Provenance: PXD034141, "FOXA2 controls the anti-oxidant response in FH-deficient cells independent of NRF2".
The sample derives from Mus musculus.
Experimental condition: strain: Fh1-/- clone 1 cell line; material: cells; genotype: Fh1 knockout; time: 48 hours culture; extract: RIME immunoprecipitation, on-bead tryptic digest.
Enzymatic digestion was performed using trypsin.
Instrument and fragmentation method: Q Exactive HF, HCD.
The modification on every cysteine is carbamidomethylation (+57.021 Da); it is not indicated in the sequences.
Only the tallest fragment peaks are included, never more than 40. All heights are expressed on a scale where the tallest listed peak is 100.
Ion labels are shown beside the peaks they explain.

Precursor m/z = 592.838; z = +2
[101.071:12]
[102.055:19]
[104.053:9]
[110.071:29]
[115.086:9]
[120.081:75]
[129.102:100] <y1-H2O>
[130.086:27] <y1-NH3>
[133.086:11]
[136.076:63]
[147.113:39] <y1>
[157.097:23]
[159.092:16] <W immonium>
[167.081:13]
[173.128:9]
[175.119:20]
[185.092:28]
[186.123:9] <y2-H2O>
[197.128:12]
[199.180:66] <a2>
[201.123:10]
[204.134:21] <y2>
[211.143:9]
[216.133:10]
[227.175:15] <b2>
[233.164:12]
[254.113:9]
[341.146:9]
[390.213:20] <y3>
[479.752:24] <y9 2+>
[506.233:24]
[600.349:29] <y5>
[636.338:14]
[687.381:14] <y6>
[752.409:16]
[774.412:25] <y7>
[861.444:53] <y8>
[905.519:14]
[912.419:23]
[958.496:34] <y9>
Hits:
1) LLPSSSPLWGK [0.99]
Chemical formula: C56H89N13O15
Protein match: Nucleolar complex protein 2 homolog (Noc2l, Q9WV70)
Residues: 236-246
Protein's organism: Mus musculus
Residues whose order the peaks leave open: P7-L8